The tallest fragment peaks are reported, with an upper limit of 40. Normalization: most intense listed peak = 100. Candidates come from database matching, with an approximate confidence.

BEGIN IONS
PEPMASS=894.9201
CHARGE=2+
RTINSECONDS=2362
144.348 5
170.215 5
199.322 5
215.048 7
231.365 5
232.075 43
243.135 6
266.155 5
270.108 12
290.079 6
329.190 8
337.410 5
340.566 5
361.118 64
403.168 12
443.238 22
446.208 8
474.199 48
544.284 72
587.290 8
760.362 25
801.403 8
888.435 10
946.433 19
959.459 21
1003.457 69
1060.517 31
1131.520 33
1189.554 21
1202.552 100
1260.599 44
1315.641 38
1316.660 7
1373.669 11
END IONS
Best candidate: AC(cam)ELIAQGWSEPQGSR
Match probability: 0.99
Modifications: carbamidomethylation on C2 | Mass error: -0.2 ppm | Matched intensity: 70% | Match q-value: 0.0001 | From protein: Aminotransferase, class V superfamily protein (TGGT1_300120, S7UGI2) | Precursor neutral mass: 1787.826 Da
Identified fragments: 544.284 = y5 | 760.362 = y7 | 946.433 = y8 | 1003.457 = y9 | 1131.520 = y10 | 1202.552 = y11 | 1315.641 = y12 | 232.075 = b2 | 361.118 = b3 | 474.199 = b4 | 587.290 = b5 | 446.208 = a4 | 243.135 = internal EL | 290.079 = internal C(cam)E | 403.168 = internal C(cam)EL
Likely interfering peptide: GTGAQLAETASTAWGGPGR/2 at m/z 894.44, with 443.238 = y5 | 801.403 = y8 | 888.435 = y9 | 1060.517 = y11 | 1189.554 = y12 | 1260.599 = y13

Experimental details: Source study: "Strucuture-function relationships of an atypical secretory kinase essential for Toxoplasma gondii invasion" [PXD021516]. Organism: Toxoplasma gondii GT1. The enzyme used for digestion was trypsin. Tandem mass spectra were obtained on Q Exactive Plus.